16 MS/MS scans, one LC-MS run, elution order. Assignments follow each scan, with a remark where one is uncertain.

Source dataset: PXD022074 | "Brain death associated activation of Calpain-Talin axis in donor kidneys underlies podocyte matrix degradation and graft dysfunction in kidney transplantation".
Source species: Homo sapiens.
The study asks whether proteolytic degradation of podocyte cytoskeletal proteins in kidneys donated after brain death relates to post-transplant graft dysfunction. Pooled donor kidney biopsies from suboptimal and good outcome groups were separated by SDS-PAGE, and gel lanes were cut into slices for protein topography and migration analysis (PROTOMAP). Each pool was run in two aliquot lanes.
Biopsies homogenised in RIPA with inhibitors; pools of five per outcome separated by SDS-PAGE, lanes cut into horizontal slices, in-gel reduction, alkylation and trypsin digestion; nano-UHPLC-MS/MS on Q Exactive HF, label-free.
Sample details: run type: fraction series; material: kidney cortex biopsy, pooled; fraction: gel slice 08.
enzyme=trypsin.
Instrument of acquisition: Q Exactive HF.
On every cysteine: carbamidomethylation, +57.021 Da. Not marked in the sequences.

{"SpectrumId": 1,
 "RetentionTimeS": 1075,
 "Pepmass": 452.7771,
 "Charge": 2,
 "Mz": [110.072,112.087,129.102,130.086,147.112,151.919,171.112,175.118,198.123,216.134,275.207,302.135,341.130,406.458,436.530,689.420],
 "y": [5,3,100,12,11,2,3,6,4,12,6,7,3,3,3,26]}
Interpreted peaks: 147.112 [y1 +K], 689.420 [y6], 216.134 [b2 +KS], 129.102 [y1-H2O], 130.086 [y1-NH3], 198.123 [b2-H2O]
Best hit: KSSEVKVK
Conf.: toss-up
Could also be: SKTEALKK - long shot

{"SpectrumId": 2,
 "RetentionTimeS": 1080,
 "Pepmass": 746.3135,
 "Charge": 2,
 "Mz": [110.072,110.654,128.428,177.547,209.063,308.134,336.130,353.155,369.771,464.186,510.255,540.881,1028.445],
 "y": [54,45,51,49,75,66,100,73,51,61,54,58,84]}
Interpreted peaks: 1028.445 [y9], 336.130 [b3 +(pyro)-QSH], 464.186 [b4 +Q], 308.134 [a3], 353.155 [int. SHQ], 110.072 [H immonium]
Best hit: (pyro)-QSHQDEETGHGQR
Conf.: toss-up
Could also be: none

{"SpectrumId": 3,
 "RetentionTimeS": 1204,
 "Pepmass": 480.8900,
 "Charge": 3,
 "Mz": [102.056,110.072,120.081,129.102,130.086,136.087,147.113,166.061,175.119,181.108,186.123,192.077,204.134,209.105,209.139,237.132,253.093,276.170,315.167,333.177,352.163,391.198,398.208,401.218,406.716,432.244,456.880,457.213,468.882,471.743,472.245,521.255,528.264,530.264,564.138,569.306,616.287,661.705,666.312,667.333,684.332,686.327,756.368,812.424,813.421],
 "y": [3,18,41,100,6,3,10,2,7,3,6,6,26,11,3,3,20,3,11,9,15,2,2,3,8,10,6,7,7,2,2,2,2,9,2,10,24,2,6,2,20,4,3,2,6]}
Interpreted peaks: no ion series assigned
Best hit: unassigned

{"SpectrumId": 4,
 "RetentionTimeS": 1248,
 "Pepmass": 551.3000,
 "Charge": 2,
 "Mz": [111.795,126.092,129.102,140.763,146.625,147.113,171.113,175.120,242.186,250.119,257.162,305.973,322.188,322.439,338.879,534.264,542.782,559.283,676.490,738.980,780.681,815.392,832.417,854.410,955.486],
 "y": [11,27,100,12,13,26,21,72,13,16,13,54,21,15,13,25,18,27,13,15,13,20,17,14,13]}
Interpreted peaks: no ion series assigned
Best hit: unidentified

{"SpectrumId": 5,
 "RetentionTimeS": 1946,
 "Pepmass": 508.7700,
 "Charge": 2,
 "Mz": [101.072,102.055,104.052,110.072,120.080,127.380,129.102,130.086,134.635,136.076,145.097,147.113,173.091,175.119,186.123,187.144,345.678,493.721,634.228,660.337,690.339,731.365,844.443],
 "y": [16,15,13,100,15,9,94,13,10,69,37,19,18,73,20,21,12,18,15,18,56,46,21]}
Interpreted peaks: 175.119 [y1 +R], 660.337 [y5], 731.365 [y6 +A], 844.443 [y7 +L], 173.091 [b2 +TA], 145.097 [a2], 101.072 [Q immonium], 102.055 [E immonium]
Best hit: TALAEDQLR
Conf.: likely
Could also be: none

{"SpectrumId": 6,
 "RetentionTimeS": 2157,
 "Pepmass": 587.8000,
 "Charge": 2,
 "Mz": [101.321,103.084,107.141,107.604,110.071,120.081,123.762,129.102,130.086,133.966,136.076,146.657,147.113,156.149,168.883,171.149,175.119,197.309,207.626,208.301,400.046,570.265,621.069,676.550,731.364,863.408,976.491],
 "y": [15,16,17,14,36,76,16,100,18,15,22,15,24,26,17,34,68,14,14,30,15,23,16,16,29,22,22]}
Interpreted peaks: no ion series assigned
Best hit: not identified

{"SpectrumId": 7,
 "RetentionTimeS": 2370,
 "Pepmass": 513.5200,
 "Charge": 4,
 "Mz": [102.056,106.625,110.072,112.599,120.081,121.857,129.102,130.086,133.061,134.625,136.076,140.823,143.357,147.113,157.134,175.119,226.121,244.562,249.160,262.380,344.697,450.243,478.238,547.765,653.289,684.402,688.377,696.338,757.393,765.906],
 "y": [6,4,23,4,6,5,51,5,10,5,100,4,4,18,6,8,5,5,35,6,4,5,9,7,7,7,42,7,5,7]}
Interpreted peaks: no ion series assigned
Best hit: no peptide assigned

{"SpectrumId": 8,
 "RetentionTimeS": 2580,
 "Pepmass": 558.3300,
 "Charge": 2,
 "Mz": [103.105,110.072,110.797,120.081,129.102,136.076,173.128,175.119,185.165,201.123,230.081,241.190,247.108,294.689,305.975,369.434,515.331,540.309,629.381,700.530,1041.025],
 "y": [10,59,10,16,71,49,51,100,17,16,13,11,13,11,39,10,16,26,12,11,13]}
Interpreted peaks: 175.119 [y1 +R], 515.331 [y4 +QVI], 629.381 [y5 +N]
Best hit: KTTVGNQVIR
Conf.: likely
Could also be: none

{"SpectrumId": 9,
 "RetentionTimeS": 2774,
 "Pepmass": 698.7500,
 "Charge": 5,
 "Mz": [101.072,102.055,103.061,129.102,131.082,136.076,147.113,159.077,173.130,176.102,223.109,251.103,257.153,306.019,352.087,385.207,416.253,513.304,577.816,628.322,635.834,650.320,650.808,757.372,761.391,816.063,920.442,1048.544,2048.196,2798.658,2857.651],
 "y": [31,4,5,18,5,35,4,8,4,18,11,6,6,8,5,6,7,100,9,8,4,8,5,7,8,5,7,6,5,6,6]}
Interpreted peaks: no ion series assigned
Best hit: unidentified

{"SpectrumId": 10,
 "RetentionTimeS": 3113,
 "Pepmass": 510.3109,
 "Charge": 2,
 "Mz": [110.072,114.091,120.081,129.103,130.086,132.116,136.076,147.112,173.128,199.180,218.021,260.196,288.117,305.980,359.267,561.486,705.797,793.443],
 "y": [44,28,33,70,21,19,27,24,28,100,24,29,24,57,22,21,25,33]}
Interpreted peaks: 147.112 [y1 +K], 260.196 [y2 +I], 359.267 [y3 +V], 793.443 [y7], 129.103 [y1-H2O], 130.086 [y1-NH3], 199.180 [a2], 288.117 [int. SEA], 120.081 [F immonium]
Best hit: LLSEAFVIK
Conf.: very likely
Could also be: none
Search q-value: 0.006
Stretches of unproven order: S3-F6

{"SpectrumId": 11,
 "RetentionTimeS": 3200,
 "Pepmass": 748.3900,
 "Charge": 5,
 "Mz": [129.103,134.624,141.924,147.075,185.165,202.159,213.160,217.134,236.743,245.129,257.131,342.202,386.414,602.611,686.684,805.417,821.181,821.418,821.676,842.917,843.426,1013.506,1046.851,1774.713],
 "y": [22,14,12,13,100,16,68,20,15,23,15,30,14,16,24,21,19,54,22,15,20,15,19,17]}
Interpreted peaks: no ion series assigned
Best hit: unknown

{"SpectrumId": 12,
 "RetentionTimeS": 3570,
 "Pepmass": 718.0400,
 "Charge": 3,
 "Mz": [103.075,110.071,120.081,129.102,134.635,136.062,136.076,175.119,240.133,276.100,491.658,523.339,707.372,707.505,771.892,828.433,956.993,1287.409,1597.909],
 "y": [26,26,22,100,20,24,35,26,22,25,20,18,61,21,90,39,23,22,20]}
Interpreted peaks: 175.119 [y1 +R], 707.372 [y12++], 771.892 [y13++ +E], 828.433 [y14++ +L], 956.993 [y16++ +EQ], 240.133 [b2 +(pyro)-QK]
Best hit: (pyro)-QKEQLEAEAQALRQELER
Conf.: very likely
Could also be: none
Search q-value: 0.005
Stretches of unproven order: Q1-K2, E3-Q4, A7-E17

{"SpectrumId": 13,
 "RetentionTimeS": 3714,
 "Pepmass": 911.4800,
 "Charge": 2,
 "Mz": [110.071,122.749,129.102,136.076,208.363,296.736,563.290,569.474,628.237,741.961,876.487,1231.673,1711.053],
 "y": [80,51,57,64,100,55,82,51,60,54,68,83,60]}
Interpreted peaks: 563.290 [y5], 876.487 [y8 +TVI], 1231.673 [y11 +QNI]
Best hit: SLFENQNITVIPSGFR
Conf.: toss-up
Could also be: none

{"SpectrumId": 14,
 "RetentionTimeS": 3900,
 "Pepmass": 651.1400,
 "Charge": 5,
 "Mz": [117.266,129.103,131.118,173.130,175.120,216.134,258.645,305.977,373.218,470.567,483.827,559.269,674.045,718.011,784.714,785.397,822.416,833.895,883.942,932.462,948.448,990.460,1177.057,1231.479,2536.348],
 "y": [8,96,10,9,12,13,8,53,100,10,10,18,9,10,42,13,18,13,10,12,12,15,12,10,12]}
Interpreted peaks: no ion series assigned
Best hit: none found

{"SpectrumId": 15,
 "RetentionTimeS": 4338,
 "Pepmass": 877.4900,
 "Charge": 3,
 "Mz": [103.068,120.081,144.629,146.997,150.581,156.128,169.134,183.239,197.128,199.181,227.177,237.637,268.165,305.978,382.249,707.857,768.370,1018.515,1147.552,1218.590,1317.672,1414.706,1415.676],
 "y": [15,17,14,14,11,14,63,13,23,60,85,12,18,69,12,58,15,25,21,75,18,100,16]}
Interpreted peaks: no ion series assigned
Best hit: no peptide assigned

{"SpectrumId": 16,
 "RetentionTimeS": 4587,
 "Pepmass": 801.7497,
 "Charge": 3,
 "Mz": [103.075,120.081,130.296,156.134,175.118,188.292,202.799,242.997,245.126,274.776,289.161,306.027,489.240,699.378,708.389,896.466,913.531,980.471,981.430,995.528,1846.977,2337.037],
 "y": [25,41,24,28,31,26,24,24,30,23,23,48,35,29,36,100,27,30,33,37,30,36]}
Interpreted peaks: 175.118 [y1 +R], 708.389 [y5], 896.466 [y7 +TS], 995.528 [y8 +V], 245.126 [b2 +FP], 980.471 [b9], 120.081 [F immonium]
Best hit: FPGAQHENVPFIAVTSFLCLR
Conf.: very likely
Could also be: none
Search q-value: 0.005
Stretches of unproven order: F1-P2, G3-V9, P10-A13, T15-S16, F17-L20